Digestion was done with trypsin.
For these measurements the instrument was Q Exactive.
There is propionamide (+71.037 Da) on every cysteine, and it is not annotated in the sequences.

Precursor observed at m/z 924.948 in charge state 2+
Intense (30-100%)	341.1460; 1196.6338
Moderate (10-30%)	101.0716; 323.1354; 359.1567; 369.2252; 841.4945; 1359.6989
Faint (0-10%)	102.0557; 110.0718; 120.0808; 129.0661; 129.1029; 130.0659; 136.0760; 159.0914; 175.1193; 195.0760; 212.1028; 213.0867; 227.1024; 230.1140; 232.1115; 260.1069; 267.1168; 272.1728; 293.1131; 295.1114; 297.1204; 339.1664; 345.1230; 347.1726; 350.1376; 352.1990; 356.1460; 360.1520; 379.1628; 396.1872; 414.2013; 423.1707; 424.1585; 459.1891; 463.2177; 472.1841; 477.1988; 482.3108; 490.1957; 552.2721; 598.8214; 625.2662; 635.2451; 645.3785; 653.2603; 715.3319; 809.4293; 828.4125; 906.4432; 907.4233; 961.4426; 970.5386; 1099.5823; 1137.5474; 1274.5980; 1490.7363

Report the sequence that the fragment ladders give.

With m/z 924.948 and charge 2+, the precursor has a neutral mass of 1847.881 Da.

y series, C-terminal residue first, counted from water plus a proton (19.018):
y1 175.1193: +156.1015 = R
y2 272.1728: +97.0535 = P
y3 369.2252: +97.0524 = P
y4 482.3108: +113.0856 = L/I
y5 645.3785: +163.0677 = Y
y7 841.4945: +196.1160 = possibly P + V
y8 970.5386: +129.0441 = E
y9 1099.5823: +129.0437 = E
y10 1196.6338: +97.0515 = P
y11 1359.6989: +163.0651 = Y
y12 1490.7363: +131.0374 = M
MH+ minus the last y ion: 358.15 = a stretch that the mass alone does not identify

Starting from a proton (1.007), the b series reads from the N-terminus:
b 359.1567: +358.1494 = a stretch that the mass alone does not identify
b 490.1957: +131.0390 = M
b 653.2603: +163.0646 = Y

Sequence with mass gaps: {358.1494}MYPEE{196.1160}YLPPR. I and L are not distinguished.

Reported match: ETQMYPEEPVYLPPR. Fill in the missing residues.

- ETQ: calculated 358.149, observed 358.1494
- PV: calculated 196.121, observed 196.1160
Total: 1847.876 Da calculated, 1847.881 Da from the precursor.

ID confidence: very strong, 99%
Ion assignments: 101.0716 [imm(Q)], 102.0557 [a1], 136.0760 [imm(Y)], 175.1193 [y1], 212.1028 [int. TQ-H2O], 213.0867 [b2-H2O], 227.1024 [int. PE], 230.1140 [int. TQ], 232.1115 [int. QM-CO], 260.1069 [int. QM], 267.1168 [int. MY-CO], 272.1728 [y2], 295.1114 [int. MY], 341.1460 [b3-H2O], 352.1990 [y3-NH3], 356.1460 [int. PEE], 359.1567 [b3], 369.2252 [y3], 423.1707 [int. QMY], 472.1841 [b4-H2O], 482.3108 [y4], 490.1957 [b4], 598.8214 [y10++], 625.2662 [a5], 635.2451 [b5-H2O], 645.3785 [y5], 653.2603 [b5], 715.3319 [int. PEEPVY], 841.4945 [y7], 970.5386 [y8], 1099.5823 [y9], 1196.6338 [y10], 1359.6989 [y11], 1490.7363 [y12]